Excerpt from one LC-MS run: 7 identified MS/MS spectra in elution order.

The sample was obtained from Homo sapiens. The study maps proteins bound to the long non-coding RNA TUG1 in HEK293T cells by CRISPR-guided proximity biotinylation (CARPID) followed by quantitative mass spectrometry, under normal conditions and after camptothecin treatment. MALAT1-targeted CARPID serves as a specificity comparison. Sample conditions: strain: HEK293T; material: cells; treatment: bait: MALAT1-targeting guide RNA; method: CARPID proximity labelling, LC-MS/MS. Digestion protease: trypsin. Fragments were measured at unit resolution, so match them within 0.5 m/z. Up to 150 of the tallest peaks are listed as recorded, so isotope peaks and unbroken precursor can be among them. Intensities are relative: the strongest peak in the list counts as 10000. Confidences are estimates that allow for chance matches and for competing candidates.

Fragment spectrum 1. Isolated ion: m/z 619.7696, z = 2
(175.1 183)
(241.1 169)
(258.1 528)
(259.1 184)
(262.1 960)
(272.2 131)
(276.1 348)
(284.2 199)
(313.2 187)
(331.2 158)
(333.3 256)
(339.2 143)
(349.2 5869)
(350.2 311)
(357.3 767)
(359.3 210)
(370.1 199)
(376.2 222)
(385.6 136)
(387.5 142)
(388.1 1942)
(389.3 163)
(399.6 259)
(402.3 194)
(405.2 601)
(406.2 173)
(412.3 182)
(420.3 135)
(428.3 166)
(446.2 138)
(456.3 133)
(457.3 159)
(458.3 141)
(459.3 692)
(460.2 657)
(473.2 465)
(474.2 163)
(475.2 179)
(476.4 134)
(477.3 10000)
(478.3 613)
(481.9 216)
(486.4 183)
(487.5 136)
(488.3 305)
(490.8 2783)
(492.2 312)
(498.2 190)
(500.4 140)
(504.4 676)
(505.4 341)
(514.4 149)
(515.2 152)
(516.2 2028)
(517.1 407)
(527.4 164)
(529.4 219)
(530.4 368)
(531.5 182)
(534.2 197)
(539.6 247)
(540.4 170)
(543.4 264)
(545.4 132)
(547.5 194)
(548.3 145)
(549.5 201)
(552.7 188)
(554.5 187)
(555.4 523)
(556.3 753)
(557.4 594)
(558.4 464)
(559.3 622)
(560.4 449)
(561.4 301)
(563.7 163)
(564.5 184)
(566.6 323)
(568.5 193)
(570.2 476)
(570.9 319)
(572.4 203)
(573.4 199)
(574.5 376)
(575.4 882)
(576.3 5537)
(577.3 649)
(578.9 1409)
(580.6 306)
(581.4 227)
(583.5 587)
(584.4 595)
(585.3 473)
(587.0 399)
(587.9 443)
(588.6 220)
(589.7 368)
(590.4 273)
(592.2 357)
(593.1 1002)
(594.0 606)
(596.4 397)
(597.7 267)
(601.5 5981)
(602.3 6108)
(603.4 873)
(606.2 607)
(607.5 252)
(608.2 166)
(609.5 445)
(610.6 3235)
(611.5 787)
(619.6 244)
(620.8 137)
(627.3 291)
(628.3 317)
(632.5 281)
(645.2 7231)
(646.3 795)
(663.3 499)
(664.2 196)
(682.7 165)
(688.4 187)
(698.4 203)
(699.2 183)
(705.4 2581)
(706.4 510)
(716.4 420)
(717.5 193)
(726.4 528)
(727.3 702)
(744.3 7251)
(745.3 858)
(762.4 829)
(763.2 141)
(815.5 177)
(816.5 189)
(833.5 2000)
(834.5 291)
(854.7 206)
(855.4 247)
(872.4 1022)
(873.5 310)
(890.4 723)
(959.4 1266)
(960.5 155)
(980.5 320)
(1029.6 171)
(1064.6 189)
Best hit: Q(+0.98)EM(+15.99)QEVQSSR (highly likely)
Peak assignments: 262.1 y2, 349.2 y3, 477.3 y4, 576.3 y5, 705.4 y6, 833.5 y7, 980.5 y8, 490.8 y8^2, 663.3 b5, 762.4 b6, 890.4 b7, 559.3 y5-NH3, 388.1 b3-H2O, 516.2 b4-H2O, 645.2 b5-H2O, 744.3 b6-H2O, 872.4 b7-H2O, 959.4 b8-H2O, 610.6 parent-H2O^2, 350.2 y3 iso1, 478.3 y4 iso1, 577.3 y5 iso1, 664.2 b5 iso1, 706.4 y6 iso1, 763.2 b6 iso1, 834.5 y7 iso1, 873.5 b7-H2O iso1, 960.5 b8-H2O iso1

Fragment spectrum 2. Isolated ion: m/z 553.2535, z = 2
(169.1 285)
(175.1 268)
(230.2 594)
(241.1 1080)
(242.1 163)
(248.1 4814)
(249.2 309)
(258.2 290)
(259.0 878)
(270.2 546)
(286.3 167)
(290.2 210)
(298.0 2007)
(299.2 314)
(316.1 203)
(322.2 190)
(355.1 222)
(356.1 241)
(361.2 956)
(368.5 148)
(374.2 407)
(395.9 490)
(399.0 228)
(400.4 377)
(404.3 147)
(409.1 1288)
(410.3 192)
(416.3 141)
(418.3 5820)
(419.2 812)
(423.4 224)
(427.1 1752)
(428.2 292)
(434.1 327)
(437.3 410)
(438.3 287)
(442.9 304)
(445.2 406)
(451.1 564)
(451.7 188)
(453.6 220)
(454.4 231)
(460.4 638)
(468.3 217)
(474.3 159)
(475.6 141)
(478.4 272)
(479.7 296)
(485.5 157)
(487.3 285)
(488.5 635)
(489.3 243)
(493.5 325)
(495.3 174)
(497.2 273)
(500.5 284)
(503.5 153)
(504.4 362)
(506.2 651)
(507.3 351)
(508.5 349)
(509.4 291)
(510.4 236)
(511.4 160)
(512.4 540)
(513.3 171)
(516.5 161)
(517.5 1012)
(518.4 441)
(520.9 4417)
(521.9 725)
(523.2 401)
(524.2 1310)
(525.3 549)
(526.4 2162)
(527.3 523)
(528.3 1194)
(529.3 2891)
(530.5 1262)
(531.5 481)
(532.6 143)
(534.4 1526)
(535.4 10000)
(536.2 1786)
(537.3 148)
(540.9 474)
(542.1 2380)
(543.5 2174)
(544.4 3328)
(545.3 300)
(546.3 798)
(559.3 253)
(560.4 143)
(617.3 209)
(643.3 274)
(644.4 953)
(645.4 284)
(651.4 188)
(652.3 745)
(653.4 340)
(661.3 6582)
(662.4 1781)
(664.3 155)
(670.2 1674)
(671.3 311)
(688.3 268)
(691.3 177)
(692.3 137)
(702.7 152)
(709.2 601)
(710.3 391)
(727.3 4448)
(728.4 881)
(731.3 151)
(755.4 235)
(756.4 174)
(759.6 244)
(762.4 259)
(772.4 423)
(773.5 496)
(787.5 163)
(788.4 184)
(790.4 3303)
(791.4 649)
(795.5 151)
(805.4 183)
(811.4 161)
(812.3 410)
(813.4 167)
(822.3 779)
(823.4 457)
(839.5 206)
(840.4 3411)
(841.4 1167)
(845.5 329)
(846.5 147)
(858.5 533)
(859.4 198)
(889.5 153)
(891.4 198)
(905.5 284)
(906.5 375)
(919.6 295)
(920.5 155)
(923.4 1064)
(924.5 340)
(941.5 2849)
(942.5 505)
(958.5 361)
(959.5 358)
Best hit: EGQ(+0.98)EDQGLTK (almost certain)
Peak assignments: 248.1 y2, 361.2 y3, 418.3 y4, 546.3 y5, 661.3 y6, 790.4 y7, 316.1 b3, 445.2 b4, 688.3 b6, 858.5 b8, 528.3 y5-H2O, 529.3 y5-NH3, 643.3 y6-H2O, 644.4 y6-NH3, 772.4 y7-H2O, 169.1 b2-H2O, 298.0 b3-H2O, 427.1 b4-H2O, 542.1 b5-H2O, 670.2 b6-H2O, 727.3 b7-H2O, 840.4 b8-H2O, 941.5 b9-H2O, 544.4 parent-H2O^2, 419.2 y4 iso1, 530.5 y5-NH3 iso1, 645.4 y6-NH3 iso1, 662.4 y6 iso1, 728.4 b7-H2O iso1, 791.4 y7 iso1, 859.4 b8 iso1

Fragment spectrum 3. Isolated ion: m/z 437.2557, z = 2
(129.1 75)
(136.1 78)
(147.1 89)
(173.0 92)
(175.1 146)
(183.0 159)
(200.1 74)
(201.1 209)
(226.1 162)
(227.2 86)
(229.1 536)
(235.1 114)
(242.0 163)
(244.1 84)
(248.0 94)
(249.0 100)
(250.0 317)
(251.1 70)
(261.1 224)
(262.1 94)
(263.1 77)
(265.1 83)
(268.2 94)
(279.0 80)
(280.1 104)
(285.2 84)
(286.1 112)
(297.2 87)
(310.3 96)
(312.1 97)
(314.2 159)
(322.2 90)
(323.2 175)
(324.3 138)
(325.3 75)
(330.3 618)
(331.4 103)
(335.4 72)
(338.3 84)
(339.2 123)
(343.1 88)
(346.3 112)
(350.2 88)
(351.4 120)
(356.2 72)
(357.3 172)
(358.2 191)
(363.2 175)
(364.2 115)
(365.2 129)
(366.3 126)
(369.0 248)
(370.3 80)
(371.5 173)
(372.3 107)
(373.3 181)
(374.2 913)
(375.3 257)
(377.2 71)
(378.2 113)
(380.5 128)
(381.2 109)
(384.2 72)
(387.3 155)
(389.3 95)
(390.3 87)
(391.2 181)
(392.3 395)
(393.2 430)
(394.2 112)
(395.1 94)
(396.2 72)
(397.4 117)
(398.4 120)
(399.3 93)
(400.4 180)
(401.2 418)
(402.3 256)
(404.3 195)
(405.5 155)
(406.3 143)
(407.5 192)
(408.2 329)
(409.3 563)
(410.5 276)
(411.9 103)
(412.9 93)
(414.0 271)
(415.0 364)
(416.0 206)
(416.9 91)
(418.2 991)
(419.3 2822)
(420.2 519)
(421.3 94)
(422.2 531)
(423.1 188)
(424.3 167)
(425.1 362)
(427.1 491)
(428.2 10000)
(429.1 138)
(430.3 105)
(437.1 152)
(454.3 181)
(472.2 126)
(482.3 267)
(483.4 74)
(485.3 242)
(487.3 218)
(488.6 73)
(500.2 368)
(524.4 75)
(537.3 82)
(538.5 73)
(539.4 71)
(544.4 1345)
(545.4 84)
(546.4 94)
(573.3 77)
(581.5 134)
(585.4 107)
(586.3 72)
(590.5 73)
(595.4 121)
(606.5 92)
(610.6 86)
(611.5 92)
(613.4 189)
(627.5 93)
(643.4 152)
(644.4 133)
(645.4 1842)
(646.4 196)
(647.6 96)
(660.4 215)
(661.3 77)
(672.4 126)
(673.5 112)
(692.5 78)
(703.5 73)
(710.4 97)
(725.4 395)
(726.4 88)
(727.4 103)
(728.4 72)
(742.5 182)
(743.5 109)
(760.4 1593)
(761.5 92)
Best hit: LN(+0.98)TGILNK (almost certain)
Peak assignments: 261.1 y2, 374.2 y3, 487.3 y4, 544.4 y5, 645.4 y6, 760.4 y7, 229.1 b2, 500.2 b5, 482.3 b5-H2O, 201.1 a2, 428.2 parent-H2O^2, 375.3 y3 iso1, 483.4 b5-H2O iso1, 545.4 y5 iso1, 646.4 y6 iso1, 761.5 y7 iso1

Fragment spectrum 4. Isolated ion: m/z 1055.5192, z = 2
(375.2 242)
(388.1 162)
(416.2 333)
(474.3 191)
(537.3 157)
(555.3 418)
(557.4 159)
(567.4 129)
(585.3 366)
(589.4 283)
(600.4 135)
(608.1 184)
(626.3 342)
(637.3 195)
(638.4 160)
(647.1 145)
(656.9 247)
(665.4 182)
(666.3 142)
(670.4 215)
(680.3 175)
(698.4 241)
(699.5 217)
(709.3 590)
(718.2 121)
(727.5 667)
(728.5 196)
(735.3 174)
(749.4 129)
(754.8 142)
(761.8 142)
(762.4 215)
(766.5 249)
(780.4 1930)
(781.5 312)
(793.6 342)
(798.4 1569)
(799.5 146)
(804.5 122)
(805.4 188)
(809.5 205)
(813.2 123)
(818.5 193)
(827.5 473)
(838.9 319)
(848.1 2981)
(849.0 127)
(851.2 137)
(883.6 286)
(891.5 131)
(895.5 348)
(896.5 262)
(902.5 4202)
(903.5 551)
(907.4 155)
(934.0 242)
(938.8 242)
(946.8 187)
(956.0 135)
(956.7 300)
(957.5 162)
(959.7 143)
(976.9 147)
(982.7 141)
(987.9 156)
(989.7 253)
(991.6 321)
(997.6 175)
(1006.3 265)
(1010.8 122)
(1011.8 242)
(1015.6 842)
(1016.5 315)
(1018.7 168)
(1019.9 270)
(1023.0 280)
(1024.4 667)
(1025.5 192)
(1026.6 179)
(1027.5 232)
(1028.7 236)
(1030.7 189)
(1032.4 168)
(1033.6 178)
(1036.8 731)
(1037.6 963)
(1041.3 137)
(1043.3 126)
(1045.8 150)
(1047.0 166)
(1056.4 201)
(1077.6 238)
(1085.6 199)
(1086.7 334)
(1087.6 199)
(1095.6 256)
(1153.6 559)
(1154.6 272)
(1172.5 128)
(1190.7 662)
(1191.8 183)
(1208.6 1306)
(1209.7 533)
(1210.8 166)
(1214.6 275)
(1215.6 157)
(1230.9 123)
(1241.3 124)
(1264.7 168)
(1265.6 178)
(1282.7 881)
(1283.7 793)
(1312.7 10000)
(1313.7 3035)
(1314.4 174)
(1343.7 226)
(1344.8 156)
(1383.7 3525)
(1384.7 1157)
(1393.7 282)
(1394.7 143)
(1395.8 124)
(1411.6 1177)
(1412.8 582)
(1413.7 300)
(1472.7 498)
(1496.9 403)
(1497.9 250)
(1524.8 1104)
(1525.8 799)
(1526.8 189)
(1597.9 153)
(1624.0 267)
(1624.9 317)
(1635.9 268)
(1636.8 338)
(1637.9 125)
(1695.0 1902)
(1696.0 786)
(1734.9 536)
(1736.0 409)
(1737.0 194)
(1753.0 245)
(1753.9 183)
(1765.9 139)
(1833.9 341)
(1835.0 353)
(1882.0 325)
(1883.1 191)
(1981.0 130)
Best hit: GADTAPTLAPEALPSQ(+0.98)GEVER (highly likely)
Peak assignments: 589.4 y5, 902.5 y8, 1015.6 y9, 1086.7 y10, 1312.7 y12, 656.9 y12^2, 1383.7 y13, 1496.9 y14, 1695.0 y16, 848.1 y16^2, 883.6 y17^2, 934.0 y18^2, 991.6 y19^2, 416.2 b5, 727.5 b8, 798.4 b9, 895.5 b10, 1024.4 b11, 1095.6 b12, 1208.6 b13, 780.4 b9-H2O, 1077.6 b12-H2O, 1190.7 b13-H2O, 728.5 b8 iso1, 799.5 b9 iso1, 903.5 y8 iso1, 1016.5 y9 iso1, 1025.5 b11 iso1, 1087.6 y10 iso1, 1191.8 b13-H2O iso1, 1209.7 b13 iso1, 1313.7 y12 iso1, 1384.7 y13 iso1, 1497.9 y14 iso1, 1696.0 y16 iso1

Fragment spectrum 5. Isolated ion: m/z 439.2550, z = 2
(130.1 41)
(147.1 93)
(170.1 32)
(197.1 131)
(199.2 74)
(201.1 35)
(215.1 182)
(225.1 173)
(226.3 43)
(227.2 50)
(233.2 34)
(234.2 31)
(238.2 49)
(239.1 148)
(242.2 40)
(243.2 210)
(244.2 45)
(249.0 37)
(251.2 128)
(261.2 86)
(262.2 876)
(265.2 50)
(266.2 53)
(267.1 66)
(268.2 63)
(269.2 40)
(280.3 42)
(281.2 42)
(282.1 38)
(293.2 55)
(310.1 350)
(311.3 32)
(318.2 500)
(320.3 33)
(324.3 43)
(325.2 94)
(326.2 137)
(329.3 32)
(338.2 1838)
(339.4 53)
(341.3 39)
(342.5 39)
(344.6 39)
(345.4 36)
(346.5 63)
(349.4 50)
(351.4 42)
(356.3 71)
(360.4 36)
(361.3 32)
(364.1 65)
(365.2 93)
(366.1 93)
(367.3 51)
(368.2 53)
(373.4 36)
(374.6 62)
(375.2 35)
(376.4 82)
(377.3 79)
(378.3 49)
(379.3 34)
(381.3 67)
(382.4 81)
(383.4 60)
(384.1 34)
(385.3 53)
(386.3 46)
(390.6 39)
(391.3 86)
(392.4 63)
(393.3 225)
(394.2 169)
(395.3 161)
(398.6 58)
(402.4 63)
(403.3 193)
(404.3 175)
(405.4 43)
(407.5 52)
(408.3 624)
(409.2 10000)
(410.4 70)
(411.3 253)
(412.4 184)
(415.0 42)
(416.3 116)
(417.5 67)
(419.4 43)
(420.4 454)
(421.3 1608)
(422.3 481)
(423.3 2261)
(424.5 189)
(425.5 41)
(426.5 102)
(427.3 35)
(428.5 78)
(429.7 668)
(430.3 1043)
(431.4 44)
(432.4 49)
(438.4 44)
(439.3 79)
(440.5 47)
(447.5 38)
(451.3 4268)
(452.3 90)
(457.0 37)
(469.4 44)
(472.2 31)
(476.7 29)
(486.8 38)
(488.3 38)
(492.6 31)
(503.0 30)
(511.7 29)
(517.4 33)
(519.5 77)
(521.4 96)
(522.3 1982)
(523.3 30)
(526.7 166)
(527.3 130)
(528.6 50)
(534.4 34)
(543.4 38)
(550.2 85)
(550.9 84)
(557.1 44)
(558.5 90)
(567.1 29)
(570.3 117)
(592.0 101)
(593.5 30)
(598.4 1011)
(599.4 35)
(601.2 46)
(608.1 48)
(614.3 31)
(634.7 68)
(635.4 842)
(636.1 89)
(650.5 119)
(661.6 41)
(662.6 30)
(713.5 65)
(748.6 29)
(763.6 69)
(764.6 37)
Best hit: ELLIFN(+0.98)K (highly likely)
Peak assignments: 262.2 y2, 409.2 y3, 522.3 y4, 635.4 y5, 318.2 y5^2, 243.2 b2, 338.2 b3-H2O, 451.3 b4-H2O, 598.4 b5-H2O, 430.3 parent-H2O^2, 410.4 y3 iso1, 452.3 b4-H2O iso1, 523.3 y4 iso1, 599.4 b5-H2O iso1

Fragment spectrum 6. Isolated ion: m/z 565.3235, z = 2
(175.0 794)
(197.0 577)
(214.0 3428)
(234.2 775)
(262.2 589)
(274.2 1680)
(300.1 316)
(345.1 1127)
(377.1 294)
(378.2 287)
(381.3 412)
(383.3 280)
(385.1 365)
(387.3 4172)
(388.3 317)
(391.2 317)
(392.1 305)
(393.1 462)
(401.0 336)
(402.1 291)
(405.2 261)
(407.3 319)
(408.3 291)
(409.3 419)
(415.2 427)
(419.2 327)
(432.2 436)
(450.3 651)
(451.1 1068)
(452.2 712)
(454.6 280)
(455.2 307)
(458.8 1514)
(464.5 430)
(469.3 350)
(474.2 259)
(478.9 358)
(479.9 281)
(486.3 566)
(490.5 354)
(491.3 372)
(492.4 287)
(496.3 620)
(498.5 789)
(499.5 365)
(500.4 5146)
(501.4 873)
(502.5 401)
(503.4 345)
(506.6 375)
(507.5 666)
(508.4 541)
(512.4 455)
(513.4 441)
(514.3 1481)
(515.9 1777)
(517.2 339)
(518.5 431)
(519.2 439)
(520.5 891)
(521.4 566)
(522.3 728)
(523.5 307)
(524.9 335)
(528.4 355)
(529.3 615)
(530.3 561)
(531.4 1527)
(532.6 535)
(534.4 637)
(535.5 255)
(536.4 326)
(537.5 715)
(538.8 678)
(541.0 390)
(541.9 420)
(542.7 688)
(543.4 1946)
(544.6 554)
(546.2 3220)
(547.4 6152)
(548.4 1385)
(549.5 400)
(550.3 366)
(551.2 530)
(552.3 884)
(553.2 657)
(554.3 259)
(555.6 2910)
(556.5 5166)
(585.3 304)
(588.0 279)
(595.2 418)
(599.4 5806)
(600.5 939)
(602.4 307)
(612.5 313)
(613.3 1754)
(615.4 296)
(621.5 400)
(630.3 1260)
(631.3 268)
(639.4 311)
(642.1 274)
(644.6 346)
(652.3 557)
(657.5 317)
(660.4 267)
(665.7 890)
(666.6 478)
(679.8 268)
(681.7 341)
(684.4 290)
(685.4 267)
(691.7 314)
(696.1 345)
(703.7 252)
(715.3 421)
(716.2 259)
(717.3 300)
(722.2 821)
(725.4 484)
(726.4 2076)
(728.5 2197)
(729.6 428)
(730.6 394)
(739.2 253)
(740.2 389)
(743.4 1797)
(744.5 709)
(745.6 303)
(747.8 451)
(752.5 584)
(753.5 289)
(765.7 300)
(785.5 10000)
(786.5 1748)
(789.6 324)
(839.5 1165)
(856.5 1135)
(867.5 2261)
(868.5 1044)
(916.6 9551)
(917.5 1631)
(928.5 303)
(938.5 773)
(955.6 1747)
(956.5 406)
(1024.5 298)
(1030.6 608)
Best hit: VNMGEVLLVR (almost certain)
Specificity: one end was not made by the enzyme
Peak assignments: 175.0 y1, 274.2 y2, 387.3 y3, 500.4 y4, 599.4 y5, 728.5 y6, 785.5 y7, 916.6 y8, 458.8 y8^2, 1030.6 y9, 515.9 y9^2, 214.0 b2, 345.1 b3, 531.4 b5, 630.3 b6, 743.4 b7, 856.5 b8, 955.6 b9, 514.3 b5-NH3, 613.3 b6-NH3, 725.4 b7-H2O, 726.4 b7-NH3, 839.5 b8-NH3, 938.5 b9-NH3, 556.5 parent-H2O^2, 388.3 y3 iso1, 501.4 y4 iso1, 600.5 y5 iso1, 631.3 b6 iso1, 729.6 y6 iso1, 744.5 b7 iso1, 786.5 y7 iso1, 917.5 y8 iso1, 956.5 b9 iso1

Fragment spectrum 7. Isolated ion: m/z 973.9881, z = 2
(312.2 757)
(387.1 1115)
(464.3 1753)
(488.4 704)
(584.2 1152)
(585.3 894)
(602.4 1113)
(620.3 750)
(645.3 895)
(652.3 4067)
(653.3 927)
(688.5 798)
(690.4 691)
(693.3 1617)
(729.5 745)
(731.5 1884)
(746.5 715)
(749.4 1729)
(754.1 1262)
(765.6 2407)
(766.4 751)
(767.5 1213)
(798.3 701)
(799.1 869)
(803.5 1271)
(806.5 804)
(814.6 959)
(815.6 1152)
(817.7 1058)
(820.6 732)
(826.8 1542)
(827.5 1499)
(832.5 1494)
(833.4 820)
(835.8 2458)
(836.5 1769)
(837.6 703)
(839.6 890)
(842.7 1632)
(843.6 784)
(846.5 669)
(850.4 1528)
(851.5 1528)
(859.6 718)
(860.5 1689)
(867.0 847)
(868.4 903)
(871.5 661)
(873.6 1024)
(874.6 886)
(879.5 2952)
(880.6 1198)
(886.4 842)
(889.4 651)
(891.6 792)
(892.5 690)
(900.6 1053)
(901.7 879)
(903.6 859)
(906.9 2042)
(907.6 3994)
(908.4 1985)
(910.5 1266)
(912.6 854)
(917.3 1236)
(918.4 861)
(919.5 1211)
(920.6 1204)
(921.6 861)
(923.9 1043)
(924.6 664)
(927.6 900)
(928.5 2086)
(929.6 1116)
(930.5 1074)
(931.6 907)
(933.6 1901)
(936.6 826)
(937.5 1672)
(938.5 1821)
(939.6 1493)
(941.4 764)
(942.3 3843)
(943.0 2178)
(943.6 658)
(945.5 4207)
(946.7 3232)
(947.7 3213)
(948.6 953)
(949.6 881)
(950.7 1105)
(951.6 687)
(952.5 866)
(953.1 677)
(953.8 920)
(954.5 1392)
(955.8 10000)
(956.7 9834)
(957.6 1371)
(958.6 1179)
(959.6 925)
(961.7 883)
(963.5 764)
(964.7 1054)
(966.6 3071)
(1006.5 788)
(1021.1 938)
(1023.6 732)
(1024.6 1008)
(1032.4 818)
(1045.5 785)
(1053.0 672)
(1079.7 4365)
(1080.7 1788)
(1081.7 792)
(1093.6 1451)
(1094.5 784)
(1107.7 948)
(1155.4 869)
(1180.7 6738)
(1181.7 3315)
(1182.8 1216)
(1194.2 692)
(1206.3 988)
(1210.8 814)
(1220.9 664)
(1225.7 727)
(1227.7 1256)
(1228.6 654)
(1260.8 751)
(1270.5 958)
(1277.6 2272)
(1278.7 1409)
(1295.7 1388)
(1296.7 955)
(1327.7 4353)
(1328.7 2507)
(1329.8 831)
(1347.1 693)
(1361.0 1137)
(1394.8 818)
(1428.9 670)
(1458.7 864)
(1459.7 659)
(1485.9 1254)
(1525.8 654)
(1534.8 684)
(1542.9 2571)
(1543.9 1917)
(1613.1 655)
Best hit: EFQGGTFTISNLGMFGIK (almost certain)
Specificity: one end was not made by the enzyme
Peak assignments: 464.3 y4, 652.3 y6, 765.6 y7, 879.5 y8, 966.6 y9, 1079.7 y10, 1180.7 y11, 1327.7 y12, 1428.9 y13, 1485.9 y14, 1542.9 y15, 620.3 b6, 868.4 b8, 1295.7 b12, 1525.8 y15-NH3, 602.4 b6-H2O, 749.4 b7-H2O, 850.4 b8-H2O, 851.5 b8-NH3, 963.5 b9-H2O, 653.3 y6 iso1, 766.4 y7 iso1, 880.6 y8 iso1, 1080.7 y10 iso1, 1181.7 y11 iso1, 1296.7 b12 iso1, 1328.7 y12 iso1, 1543.9 y15 iso1